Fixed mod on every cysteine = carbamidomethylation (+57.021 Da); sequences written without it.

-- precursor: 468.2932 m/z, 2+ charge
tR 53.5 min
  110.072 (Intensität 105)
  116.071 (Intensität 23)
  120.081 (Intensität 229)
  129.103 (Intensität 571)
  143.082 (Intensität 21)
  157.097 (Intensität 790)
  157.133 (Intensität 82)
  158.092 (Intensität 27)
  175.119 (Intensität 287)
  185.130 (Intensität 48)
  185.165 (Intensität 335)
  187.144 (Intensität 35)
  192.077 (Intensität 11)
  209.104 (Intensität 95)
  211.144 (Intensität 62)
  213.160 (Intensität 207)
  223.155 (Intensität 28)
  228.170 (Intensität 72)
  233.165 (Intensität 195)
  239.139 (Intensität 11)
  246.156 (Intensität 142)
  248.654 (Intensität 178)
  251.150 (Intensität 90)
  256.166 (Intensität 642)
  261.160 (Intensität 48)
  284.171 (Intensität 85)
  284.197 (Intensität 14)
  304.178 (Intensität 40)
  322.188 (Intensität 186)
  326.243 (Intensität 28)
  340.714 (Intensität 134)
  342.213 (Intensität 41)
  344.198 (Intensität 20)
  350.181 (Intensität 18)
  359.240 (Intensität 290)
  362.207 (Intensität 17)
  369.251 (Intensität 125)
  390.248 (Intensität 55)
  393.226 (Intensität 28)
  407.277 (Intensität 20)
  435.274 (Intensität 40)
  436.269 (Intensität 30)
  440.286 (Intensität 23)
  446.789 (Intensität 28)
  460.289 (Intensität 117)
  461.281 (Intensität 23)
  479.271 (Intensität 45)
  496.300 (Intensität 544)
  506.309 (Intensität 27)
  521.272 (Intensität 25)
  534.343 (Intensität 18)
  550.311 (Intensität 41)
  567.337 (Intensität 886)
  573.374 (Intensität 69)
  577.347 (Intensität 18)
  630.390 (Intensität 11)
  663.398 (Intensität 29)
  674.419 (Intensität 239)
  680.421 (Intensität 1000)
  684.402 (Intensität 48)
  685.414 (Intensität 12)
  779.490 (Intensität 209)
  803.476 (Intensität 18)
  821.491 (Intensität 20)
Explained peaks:
175.119,y1 +R
246.156,y2 +A
359.240,y3 +L
496.300,y4 +H
248.654,y4^2+
567.337,y5 +A
284.171,y5^2+
680.421,y6 +L
340.714,y6^2+
779.490,y7 +V
390.248,y7^2+
157.097,b1 +[Carbamyl]-L
256.166,b2 +V
369.251,b3 +L
440.286,b4 +A
577.347,b5 +H
158.092,y1-17
342.213,y3-17
479.271,y4-17
550.311,y5-17
663.398,y6-17
129.103,a1
228.170,a2
157.133,LA-28 internal
185.130,LA internal
185.165,VL-28 internal
209.104,AH internal
213.160,VL internal
223.155,HL-28 internal
251.150,HL internal
284.197,VLA internal
322.188,LAH internal
393.226,AHLA internal
435.274,LAHL internal
110.072,immonium H
Matches:
1. [Carbamyl]-LVLAHLAR (99%)
Mods: carbamylation on the N-terminus
Monoisotopic mass: 934.5712 Da
Protein match: Hexokinase-3 (HK3, P52790)
Residues whose order the peaks leave open: none

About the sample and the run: Organism(s): Homo sapiens. Peptides were produced with trypsin as the protease. Fragmentation by HCD.